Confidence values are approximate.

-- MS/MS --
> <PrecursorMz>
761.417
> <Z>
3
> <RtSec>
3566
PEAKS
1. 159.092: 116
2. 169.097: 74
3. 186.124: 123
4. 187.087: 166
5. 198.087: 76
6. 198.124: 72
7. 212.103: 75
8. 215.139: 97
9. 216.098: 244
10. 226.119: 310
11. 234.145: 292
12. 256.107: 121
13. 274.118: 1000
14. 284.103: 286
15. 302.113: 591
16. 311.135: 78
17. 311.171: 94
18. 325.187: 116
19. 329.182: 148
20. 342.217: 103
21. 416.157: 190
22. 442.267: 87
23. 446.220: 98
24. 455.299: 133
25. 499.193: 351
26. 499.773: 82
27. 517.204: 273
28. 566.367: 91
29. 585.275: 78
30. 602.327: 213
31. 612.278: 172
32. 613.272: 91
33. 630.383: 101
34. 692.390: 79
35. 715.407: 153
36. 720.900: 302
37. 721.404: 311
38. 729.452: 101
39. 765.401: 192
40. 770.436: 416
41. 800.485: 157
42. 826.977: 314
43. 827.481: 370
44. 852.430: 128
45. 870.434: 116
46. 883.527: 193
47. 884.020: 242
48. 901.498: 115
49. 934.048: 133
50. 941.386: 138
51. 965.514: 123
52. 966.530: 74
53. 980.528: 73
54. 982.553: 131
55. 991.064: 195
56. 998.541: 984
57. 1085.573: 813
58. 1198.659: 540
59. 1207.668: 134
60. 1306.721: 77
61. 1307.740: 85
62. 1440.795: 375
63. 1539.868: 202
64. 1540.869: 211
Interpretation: DWNTLIVGK[Carbamidomethyl]LSPWIRPDSK
ID confidence: highly likely
Mods: carbamidomethylation on K9 | Calculated monoisotopic mass: 2281.2219 Da | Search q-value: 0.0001 | Source protein: Protein arginine N-methyltransferase 5 (PRMT5, O14744)
Peak annotations: 234.145 = y2, 446.220 = y4, 602.327 = y5, 715.407 = y6, 998.541 = y8, 499.773 = y8^2+, 1085.573 = y9, 1198.659 = y10, 692.390 = y11^2+, 1440.795 = y12, 720.900 = y12^2+, 1539.868 = y13, 770.436 = y13^2+, 826.977 = y14^2+, 883.527 = y15^2+, 934.048 = y16^2+, 991.064 = y17^2+, 302.113 = b2, 416.157 = b3, 517.204 = b4, 980.528 = y8-H2O, 982.553 = y17-NH3^2+, 284.103 = b2-H2O, 499.193 = b4-H2O, 612.278 = b5-H2O, 274.118 = a2, 198.087 = internal NT-H2O, 215.139 = internal TL, 216.098 = internal NT, 311.171 = internal NTL-H2O, 329.182 = internal NTL, 442.267 = internal NTLI, 455.299 = internal IVGK[Carbamidomethyl], 765.401 = internal PWIRPD, 159.092 = immonium W, 721.404 = y12^2+ isotope, 827.481 = y14^2+ isotope, 1540.869 = y13 isotope

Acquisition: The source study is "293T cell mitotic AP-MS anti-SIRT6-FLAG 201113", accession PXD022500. The origin of the sample is Homo sapiens. Conditions of this sample: strain: HEK293T; material: cells; treatment: paclitaxel (mitotic arrest); time: mitosis; medium: DMEM with 10% fetal bovine serum; extract: anti-FLAG immunoprecipitation, in-gel digest. Cleaved with trypsin. Tandem mass spectra were obtained on Q Exactive HF by means of HCD fragmentation.